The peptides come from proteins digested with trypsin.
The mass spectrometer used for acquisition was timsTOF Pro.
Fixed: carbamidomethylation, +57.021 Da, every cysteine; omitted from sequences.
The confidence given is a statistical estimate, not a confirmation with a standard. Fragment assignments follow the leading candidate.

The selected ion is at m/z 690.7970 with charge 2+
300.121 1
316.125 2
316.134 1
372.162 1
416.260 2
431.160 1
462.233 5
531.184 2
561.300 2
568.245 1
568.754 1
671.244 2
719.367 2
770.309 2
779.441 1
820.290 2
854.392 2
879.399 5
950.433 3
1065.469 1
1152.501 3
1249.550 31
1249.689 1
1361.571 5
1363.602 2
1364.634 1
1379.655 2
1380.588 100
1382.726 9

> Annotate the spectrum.
- 316.13: b3
- 431.16: b4
- 462.23: y3
- 531.18: int PSDAC
- 561.30: y4
- 568.25: y10-NH3^2+
- 719.37: y6
- 820.29: b8
- 879.40: y7
- 950.43: y8
- 1065.47: y9
- 1152.50: y10
- 1249.55: y11
- 1380.59: prec

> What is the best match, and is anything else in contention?
MPSDACGTVWEK, 99%

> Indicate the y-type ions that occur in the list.
y3, y4, y6, y7, y8, y9, y10 and y11.

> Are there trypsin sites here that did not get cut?
Zero.

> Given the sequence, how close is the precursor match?
The calculated m/z comes out at 690.7998, for an error of -4.0 ppm.